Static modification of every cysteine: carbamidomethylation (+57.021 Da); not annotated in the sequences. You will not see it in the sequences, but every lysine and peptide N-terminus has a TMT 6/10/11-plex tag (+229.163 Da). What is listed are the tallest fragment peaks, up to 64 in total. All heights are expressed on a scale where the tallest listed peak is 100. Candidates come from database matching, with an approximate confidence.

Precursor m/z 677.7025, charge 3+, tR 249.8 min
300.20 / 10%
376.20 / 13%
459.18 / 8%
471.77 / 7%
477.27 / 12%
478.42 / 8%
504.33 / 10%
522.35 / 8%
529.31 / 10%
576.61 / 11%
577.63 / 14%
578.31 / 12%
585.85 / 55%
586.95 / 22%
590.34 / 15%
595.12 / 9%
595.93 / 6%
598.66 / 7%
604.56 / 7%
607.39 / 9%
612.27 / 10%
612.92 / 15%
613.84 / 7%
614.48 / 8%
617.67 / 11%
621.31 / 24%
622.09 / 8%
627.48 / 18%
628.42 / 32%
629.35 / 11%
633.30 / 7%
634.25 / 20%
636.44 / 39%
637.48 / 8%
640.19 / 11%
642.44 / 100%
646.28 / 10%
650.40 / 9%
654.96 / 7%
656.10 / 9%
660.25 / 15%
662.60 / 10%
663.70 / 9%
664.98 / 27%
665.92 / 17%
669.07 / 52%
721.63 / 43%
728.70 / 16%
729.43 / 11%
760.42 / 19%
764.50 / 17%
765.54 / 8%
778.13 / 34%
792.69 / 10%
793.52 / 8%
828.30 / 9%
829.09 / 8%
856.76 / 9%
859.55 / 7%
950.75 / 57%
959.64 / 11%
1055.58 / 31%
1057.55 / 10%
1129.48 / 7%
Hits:
1) ILADSINSEVGILCNAL: 90%
Mods: only the fixed ones
Monoisotopic mass: 2030.0921 Da
Mass error: -3.2 ppm
Share of listed intensity explained: 40%
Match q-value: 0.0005
Protein match: Phenylalanine-4-hydroxylase (Pah, P04176)
Location: 432-448
Organism: Rattus norvegicus
Peptide ends: one end was not made by the enzyme
Stretches of unproven order: I1-D4, I6-S8, C14-A16
Matched peaks: y4 = 477.27 | y5 +L = 590.34 | y7 +GI = 760.42 | y8 +V = 859.55 | b4 = 642.44 | b5 +S = 729.43 | b8^2+ +INS = 522.35 | b10^2+ +EV = 636.44 | b11^2+ +G = 664.98 | b12^2+ +I = 721.63 | b13^2+ +L = 778.13 | b16^2+ +CNA = 950.75 | y3-NH3 = 300.20 | y4-H2O = 459.18 | b10-H2O^2+ = 627.48 | b11-H2O^2+ = 656.10 | a4 = 614.48

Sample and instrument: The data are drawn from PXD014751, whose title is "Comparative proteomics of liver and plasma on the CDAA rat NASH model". Organism of origin: Rattus norvegicus. Conditions of this sample: strain: Han Wistar (RjHan:WI); time: 12 weeks on diet; diet: CDAA and CSAA animals mixed in one TMT plex. The protease here was trypsin. For these measurements the instrument was Orbitrap Fusion Lumos and fragmentation was done by CID. Fragment m/z values are accurate only to about 0.5.